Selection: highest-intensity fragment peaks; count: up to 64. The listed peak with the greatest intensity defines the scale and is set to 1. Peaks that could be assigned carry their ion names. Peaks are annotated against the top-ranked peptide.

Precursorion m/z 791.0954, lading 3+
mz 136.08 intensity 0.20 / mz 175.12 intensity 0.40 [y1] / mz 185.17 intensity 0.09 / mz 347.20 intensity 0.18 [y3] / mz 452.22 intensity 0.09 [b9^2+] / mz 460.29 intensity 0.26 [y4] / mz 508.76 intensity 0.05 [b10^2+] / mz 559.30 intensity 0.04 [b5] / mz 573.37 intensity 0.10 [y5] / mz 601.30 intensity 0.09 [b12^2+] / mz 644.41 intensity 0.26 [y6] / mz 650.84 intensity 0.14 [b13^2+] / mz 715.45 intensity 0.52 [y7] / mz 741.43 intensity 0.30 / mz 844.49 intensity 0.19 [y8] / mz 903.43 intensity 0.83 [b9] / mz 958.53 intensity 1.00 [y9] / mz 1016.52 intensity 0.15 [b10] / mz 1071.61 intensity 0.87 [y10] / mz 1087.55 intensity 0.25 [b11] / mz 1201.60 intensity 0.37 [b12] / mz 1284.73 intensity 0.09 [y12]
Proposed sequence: RTPGFTGADLANVLNEAALLTAR - 0.99
Chemical formula: C103H171N31O33; Share of listed intensity explained: 91%; Bonds covered: 14 of 22

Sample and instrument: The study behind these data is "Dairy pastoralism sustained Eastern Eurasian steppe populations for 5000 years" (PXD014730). Ancient dental calculus from individuals at archaeological sites in the Eastern Eurasian steppe was analysed by shotgun proteomics to detect dietary milk proteins. The aim was to date the onset of ruminant and horse dairying across about 5000 years. Sample details: organism: Homo sapiens (ancient); material: dental calculus; extract: demineralized, SP3 protein extraction. The enzyme used for digestion was trypsin. Instrument | Q Exactive.